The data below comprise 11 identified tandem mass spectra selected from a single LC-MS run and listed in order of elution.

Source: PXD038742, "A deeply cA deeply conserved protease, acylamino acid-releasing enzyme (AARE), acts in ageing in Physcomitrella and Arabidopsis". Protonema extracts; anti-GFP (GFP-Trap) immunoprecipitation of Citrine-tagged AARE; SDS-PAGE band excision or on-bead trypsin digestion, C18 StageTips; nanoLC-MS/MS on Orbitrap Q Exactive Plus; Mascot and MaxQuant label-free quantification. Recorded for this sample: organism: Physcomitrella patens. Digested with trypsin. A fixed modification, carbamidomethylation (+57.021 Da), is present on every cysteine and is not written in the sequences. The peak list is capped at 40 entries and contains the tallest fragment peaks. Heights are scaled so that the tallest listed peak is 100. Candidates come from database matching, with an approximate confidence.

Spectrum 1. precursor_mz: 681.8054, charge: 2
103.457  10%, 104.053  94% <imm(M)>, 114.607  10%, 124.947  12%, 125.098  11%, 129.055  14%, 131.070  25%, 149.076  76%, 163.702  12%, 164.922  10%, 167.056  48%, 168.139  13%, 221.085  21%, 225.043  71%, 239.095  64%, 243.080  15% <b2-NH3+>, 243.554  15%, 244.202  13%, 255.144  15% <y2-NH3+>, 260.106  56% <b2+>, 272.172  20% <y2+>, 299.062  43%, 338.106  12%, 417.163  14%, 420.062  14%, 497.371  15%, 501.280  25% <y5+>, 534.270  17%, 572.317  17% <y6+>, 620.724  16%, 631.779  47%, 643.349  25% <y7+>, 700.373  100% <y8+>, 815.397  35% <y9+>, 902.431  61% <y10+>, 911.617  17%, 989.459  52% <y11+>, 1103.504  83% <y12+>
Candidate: MQNSSDGAASAAPR
Estimated confidence: high, 99%
Observed mass: 1361.596 Da

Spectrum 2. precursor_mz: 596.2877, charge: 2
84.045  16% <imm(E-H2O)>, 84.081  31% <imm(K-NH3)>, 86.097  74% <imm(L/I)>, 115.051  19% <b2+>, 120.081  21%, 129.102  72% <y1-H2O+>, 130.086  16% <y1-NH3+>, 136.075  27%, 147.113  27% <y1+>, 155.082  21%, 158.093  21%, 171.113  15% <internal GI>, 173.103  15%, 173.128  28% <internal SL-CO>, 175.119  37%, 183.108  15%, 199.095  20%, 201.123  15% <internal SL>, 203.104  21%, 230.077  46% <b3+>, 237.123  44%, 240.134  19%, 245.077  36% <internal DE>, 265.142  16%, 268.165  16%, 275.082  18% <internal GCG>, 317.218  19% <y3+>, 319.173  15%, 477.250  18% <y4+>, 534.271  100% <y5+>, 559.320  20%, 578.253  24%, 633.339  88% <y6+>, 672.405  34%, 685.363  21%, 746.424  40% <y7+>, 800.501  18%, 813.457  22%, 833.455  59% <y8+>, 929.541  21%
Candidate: GGDESLVGCGIK
Estimated confidence: high, 99%
Observed mass: 1190.561 Da

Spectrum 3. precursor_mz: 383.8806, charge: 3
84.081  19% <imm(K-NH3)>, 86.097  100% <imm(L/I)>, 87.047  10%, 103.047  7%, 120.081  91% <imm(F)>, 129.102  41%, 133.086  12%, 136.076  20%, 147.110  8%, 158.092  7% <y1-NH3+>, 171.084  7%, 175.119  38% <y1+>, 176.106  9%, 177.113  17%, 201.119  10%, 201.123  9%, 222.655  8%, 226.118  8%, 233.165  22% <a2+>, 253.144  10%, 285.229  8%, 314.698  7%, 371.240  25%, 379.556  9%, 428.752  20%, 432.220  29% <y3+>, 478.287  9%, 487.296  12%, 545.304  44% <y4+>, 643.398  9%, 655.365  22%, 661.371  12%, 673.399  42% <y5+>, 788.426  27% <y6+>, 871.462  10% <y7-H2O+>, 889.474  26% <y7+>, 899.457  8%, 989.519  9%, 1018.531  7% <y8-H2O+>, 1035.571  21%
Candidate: LFTDKLQER
Estimated confidence: high, 99%
Observed mass: 1148.620 Da

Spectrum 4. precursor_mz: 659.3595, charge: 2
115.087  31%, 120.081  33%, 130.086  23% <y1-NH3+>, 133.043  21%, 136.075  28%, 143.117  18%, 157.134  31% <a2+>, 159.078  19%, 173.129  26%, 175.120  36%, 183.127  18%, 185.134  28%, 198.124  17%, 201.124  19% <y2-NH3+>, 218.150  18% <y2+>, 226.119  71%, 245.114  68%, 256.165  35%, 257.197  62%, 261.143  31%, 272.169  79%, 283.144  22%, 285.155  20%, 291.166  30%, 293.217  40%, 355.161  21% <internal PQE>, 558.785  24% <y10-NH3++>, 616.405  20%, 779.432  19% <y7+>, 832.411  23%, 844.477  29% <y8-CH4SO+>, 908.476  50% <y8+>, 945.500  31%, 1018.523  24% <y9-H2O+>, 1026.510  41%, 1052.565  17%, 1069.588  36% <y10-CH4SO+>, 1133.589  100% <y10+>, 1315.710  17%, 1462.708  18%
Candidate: ALPQETTLM(+15.99)VAK
Estimated confidence: fairly high, 90%
Observed mass: 1316.704 Da

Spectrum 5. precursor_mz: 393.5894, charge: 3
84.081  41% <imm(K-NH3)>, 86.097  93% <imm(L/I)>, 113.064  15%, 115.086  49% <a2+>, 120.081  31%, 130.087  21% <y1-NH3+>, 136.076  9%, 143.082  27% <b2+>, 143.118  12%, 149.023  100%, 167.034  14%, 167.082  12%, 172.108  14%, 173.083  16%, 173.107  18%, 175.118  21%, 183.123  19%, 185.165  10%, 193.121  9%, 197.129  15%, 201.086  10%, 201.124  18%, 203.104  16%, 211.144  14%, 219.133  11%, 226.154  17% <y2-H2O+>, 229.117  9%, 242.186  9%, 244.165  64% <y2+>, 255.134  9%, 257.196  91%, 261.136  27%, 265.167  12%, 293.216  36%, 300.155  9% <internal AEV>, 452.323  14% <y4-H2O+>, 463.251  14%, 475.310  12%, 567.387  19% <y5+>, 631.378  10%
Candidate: AAEVIKPIIPK
Estimated confidence: fairly high, 90%
Observed mass: 1177.746 Da

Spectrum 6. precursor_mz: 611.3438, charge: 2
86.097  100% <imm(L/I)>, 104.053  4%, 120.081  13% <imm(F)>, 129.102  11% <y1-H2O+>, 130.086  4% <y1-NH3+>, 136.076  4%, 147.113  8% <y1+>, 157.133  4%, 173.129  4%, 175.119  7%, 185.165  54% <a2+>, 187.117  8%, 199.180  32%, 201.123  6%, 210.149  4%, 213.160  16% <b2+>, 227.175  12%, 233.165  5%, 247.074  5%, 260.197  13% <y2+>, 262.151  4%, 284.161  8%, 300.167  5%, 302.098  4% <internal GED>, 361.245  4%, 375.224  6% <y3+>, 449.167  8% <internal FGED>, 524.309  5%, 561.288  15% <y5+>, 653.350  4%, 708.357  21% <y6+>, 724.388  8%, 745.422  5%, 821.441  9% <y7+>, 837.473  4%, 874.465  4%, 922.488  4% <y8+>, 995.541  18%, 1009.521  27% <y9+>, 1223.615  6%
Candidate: LVSTLFGEDLK
Estimated confidence: fairly high, 90%
Observed mass: 1220.673 Da
Looks chimeric with: IISAIAEYTIK/2 at m/z 611.36, with 227.175: b2+, 361.245: y3+, 524.309: y4+, 653.350: y5+, 724.388: y6+, 837.473: y7+, 995.541: y9+

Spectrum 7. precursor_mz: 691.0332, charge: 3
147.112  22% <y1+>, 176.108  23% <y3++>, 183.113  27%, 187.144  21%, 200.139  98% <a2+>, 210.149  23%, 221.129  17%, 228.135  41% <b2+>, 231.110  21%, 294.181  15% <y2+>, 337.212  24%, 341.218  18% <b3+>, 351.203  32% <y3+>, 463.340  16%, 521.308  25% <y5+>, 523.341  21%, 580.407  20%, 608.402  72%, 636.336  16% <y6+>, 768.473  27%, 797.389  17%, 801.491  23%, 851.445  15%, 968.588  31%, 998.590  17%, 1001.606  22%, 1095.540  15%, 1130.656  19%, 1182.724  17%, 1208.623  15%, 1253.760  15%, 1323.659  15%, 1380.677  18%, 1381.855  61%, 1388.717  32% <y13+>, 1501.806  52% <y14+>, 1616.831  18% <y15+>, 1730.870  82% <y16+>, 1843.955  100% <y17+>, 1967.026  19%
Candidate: NLINDIPRGEVVDDGIGFK
Estimated confidence: high, 99%
Observed mass: 2070.078 Da

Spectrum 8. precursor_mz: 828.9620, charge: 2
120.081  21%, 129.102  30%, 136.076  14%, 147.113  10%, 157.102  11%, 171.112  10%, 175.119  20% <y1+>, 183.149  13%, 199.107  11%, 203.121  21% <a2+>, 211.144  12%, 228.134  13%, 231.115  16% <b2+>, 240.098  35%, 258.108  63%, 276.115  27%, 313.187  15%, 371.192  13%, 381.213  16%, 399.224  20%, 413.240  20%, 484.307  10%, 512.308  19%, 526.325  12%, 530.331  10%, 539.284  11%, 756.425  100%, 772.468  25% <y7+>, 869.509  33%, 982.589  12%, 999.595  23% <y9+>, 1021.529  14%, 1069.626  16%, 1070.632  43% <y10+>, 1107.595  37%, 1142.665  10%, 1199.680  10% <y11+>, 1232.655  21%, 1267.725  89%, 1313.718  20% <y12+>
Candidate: MVLNEANLSNALLVR
Estimated confidence: high, 98%
Observed mass: 1655.909 Da
Looks chimeric with: SSTLPTSIIPELGAAAK/2 at m/z 828.46, with 147.113: y1+, 530.331: y6+, 756.425: y8+, 869.509: y9+, 982.589: y10+, 1069.626: y11+, 1267.725: y13+

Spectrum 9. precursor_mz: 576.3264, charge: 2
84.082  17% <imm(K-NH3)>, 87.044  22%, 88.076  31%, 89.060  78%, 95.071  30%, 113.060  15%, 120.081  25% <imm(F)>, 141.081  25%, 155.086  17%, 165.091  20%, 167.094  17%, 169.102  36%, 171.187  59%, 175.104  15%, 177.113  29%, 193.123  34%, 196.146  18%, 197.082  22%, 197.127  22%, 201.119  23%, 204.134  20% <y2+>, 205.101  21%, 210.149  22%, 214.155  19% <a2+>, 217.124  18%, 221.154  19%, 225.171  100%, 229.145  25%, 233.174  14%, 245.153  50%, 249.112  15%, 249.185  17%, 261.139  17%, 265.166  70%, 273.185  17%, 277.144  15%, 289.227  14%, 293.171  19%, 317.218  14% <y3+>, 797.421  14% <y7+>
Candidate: QLLDAFFLGK
Estimated confidence: fairly high, 90%
Observed mass: 1150.638 Da

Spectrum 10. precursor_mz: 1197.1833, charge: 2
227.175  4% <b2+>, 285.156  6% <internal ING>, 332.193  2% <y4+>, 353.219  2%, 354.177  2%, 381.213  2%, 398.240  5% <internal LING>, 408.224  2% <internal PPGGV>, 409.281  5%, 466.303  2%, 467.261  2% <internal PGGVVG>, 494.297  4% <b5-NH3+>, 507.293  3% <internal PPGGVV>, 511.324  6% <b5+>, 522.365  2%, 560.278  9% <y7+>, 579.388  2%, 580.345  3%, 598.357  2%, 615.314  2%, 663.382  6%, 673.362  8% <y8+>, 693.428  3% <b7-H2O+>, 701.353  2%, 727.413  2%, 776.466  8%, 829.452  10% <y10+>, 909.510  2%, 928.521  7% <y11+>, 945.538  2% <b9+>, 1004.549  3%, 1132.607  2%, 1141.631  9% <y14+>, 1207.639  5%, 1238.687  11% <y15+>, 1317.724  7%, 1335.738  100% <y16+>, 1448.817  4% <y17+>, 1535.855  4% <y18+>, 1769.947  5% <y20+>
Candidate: LLINGLSFSLPPGGVVGVIGGNGAGK
Estimated confidence: high, 99%
Observed mass: 2392.352 Da

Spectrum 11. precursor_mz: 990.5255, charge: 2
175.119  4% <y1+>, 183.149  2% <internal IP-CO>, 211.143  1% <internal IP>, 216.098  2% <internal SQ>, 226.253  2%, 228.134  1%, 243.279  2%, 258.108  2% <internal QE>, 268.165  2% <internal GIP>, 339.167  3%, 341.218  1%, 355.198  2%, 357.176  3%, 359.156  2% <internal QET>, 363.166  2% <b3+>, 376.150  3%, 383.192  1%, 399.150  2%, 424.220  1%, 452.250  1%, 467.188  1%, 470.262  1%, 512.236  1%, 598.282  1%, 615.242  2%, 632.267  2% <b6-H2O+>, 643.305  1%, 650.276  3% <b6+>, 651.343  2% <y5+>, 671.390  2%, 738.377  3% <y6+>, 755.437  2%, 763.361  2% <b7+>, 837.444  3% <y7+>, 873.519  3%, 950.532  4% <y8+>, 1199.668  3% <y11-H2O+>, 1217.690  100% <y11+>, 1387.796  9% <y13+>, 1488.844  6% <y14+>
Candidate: FSQETGIPGIIVSSFLER
Estimated confidence: high, 99%
Observed mass: 1979.036 Da